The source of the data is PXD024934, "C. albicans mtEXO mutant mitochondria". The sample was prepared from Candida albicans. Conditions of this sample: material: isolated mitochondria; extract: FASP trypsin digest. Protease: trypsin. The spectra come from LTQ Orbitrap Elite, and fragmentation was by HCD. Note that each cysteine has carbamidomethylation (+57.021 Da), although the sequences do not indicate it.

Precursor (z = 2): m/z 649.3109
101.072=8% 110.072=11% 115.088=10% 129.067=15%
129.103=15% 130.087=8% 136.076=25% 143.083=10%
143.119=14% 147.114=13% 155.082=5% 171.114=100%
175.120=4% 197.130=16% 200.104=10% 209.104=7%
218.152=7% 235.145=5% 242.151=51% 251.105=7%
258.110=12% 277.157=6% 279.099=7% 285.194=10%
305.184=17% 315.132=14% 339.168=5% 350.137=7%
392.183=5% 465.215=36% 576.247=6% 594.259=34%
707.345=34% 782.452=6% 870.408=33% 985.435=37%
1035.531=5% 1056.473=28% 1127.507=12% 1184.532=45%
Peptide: IGAADYLECSAK 99%
Mods: only the fixed ones
Precursor error: +4.0 ppm
Bonds covered: 11 of 11
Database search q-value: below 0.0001
Source protein: GTP-binding protein RHO1 (RHO1, O42825)
Protein's organism: Candida albicans
Matched peaks: b2 171.114; b3 242.151; y11 1184.532; y8 985.435; y4 465.215; y6 707.345; y5 594.259; y7 870.408; y9 1056.473; imm Y 136.076; y3 305.184; internal GA 129.067; y1-H2O 129.103; a2 143.119; internal GAAD 315.132; y1 147.114; internal AAD 258.110; y10 1127.507; internal AA-CO 115.088; internal GAA 200.104; internal AA 143.083; y1-NH3 130.087; internal GA-CO 101.072; internal ADY 350.137; internal DY 279.099; internal DY-CO 251.105; y2 218.152; y5-H2O 576.247; internal YL 277.157; internal DYL 392.183